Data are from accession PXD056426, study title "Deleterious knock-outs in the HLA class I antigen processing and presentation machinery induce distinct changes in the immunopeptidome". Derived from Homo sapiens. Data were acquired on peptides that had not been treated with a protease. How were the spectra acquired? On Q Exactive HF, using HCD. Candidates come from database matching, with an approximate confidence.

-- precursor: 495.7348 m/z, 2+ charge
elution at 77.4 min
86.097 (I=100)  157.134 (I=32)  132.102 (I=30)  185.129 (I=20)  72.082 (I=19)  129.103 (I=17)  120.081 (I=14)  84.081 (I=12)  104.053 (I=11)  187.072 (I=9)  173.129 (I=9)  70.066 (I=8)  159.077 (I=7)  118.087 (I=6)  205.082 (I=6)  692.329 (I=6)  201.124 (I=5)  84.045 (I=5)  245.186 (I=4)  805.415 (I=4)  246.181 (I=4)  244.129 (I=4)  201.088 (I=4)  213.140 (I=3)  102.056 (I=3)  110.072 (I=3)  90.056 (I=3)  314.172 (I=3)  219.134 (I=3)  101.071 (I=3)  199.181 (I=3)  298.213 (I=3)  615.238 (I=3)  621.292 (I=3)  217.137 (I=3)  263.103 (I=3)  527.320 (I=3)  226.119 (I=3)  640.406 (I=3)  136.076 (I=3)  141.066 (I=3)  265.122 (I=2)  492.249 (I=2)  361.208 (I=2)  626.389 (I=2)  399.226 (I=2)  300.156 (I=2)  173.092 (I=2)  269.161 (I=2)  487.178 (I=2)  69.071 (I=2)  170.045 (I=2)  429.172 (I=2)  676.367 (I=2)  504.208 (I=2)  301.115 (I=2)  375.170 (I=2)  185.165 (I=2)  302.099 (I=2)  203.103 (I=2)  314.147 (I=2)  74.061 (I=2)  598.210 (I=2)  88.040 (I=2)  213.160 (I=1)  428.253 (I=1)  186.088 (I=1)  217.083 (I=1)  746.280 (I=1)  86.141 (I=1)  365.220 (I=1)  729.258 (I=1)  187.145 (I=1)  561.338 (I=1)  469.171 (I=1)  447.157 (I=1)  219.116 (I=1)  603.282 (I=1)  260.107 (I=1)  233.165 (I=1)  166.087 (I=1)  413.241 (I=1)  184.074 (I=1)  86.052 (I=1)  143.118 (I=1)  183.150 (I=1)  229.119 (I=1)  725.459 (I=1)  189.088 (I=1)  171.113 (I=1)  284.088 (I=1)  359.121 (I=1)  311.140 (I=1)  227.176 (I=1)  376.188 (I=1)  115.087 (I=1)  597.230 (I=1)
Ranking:
- GEDGQQMIL [confident]
Calculated mass: 989.4488 Da
Bonds covered: 7 of 8
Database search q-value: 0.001
Taxon: Homo sapiens
Stretches of unproven order: G1-E2
Assigned peaks: 84.045 -> imm E-H2O, 86.097 -> imm L/I, 88.040 -> imm D, 101.071 -> imm Q, 102.056 -> imm E, 104.053 -> imm M, 132.102 -> y1, 159.077 -> a2, 187.072 -> b2, 227.176 -> y2-H2O, 245.186 -> y2, 284.088 -> b3-H2O, 301.115 -> internal-DGQ, 302.099 -> b3, 314.147 -> internal-GQQ, 359.121 -> b4, 429.172 -> internal-DGQQ, 469.171 -> b5-H2O, 487.178 -> b5, 597.230 -> b6-H2O, 598.210 -> b6-NH3, 615.238 -> b6, 729.258 -> b7-NH3, 746.280 -> b7